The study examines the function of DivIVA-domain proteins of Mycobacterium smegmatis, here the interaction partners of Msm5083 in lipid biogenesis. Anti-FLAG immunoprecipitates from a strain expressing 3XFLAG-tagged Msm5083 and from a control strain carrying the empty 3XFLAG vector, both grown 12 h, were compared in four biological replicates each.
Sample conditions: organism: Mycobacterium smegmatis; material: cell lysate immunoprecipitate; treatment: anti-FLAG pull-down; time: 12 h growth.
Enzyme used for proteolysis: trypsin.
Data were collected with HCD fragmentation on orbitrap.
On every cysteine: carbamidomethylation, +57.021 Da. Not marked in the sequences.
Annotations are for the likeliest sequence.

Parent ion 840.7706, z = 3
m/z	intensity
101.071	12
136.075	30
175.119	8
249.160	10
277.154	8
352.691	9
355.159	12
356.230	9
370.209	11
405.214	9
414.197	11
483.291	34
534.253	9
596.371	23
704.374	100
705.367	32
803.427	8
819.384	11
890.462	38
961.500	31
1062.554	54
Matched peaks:
  175.119 y1 +R
  352.691 y6²⁺
  803.427 y7 +V
  890.462 y8 +S
  961.500 y9 +A
  1062.554 y10 +T
  277.154 b2 +YL
  405.214 b3 +Q
  534.253 b4 +E
  704.374 b6 +LG
  819.384 b7 +D
  249.160 a2
  414.197 internal PTNT
  101.071 imm(Q)
  136.075 imm(Y)
Sequence: YLQELGDLPTNTLTASVPVGFER
Conf.: confident, 99%
Mods: none
Molecular formula: C113H178N28O37
Error: -0.3 ppm
Matched intensity: 74%
Measured neutral mass: 2519.290 Da
Order not shown by the fragments: Y1-L2, L5-G6, L8-L13, P18-E22